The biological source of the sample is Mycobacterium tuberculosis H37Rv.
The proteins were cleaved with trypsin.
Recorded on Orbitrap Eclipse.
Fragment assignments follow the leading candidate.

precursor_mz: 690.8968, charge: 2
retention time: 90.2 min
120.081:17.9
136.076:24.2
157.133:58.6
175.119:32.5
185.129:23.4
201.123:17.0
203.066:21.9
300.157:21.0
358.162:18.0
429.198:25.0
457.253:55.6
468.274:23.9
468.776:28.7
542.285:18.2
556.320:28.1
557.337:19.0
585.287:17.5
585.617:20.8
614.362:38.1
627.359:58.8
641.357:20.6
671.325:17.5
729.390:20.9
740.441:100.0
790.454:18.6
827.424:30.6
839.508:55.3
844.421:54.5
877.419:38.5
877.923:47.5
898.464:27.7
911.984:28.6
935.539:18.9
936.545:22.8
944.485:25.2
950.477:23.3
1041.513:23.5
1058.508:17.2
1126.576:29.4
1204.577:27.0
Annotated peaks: 157.13 is a2, 175.12 is y1, 185.13 is b2, 358.16 is IED internal, 429.20 is b4, 457.25 is y4, 542.29 is b5, 556.32 is y5, 627.36 is y6, 641.36 is b6, 740.44 is y7, 839.51 is y8
Candidates:
1) AIEDLVIAVPQGR: near certain
Mods: none; Chemical formula: C61H105N17O19; Calculated monoisotopic mass: 1379.7773 Da; Share of listed intensity explained: 41%; Protein match: Putative L-lactate dehydrogenase (lldD, P9WND5); Location: 143-155; Species: Mycobacterium tuberculosis; Cleavage: one end was not made by the enzyme; Order not fixed by the main ion series: A1-I2, E3-D4, P10-G12